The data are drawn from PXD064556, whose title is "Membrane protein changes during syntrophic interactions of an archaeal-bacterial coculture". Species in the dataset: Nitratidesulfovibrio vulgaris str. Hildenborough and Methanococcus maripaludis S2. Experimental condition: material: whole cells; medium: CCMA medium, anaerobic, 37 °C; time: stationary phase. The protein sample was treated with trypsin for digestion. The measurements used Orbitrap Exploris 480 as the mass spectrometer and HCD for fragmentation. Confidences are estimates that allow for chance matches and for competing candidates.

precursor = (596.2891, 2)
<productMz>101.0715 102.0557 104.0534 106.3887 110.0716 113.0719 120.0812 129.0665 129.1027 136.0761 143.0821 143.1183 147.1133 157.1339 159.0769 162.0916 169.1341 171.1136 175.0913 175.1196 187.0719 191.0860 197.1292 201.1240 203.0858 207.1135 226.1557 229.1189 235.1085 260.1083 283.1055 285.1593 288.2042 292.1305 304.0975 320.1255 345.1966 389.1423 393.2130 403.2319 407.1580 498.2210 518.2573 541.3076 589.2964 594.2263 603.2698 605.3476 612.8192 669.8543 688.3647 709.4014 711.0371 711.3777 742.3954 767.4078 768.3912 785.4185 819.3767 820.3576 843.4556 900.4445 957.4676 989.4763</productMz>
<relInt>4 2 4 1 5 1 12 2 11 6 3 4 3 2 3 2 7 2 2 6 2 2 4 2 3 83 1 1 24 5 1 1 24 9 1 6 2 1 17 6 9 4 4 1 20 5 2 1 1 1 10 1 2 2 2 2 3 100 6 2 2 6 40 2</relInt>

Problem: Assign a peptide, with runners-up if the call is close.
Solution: SFGDPVADDLR
Conf.: 99%

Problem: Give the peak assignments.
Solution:
120.0812	immonium F
143.1183	internal VA-CO
159.0769	internal AD-CO
169.1341	internal PV-CO
171.1136	internal VA
175.1196	y1
187.0719	internal AD
197.1292	internal PV
201.1240	internal DL-CO
207.1135	a2
229.1189	internal DL
235.1085	b2
288.2042	y2
292.1305	b3
320.1255	internal FGD
393.2130	y7²⁺
403.2319	y3
407.1580	b4
498.2210	internal PVADD
518.2573	y4
589.2964	y5
688.3647	y6
767.4078	y7-H2O
768.3912	y7-NH3
785.4185	y7
900.4445	y8
957.4676	y9